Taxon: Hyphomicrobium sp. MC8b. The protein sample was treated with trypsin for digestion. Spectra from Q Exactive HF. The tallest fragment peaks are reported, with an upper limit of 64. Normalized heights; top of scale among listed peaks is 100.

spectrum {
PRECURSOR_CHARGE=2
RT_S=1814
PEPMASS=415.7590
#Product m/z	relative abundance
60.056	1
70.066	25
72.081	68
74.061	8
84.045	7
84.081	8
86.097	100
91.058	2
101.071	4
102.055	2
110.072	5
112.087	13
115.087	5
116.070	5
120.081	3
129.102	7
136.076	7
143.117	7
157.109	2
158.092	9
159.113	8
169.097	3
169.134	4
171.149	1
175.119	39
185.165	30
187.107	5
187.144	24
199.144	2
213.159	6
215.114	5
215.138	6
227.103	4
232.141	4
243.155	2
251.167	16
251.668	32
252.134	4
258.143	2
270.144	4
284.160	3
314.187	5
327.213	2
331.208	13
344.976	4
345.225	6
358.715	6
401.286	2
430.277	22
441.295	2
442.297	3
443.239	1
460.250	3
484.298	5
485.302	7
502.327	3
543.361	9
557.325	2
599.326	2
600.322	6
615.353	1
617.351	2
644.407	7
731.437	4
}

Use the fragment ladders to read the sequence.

The precursor m/z of 415.7590 at charge 2+ translates to a neutral mass of 829.503 Da.

Stepping through the y ions from the C-terminus, beginning from water plus a proton (19.018):
y1 175.119: +156.101 = R
y2 232.141: +57.022 = G
y3 331.208: +99.067 = V
y4 430.277: +99.069 = V
y5 543.361: +113.084 = L/I
y6 644.407: +101.046 = T
y7 731.437: +87.030 = S
End of the y ladder to MH+: 99.07 = V

The match is VSTLVVGR (calculated mass 829.502 Da). Caveat: nothing in these steps tells L from I.

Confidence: very strong
Ion assignments: 86.097 is imm. L/I, 72.081 is imm. V, 175.119 is y1, 185.165 is internal LV-CO, 187.144 is internal TL-CO, 430.277 is y4, 112.087 is imm. R-NH3, 331.208 is y3, 158.092 is y1-NH3, 543.361 is y5, 159.113 is a2, 74.061 is imm. T, 644.407 is y6, 215.138 is internal TL, 213.159 is internal LV, 215.114 is y2-NH3, 187.107 is b2, 270.144 is b3-H2O, 232.141 is y2, 731.437 is y7, 169.097 is b2-H2O, 157.109 is y1-H2O, 199.144 is internal VV, 171.149 is internal VV-CO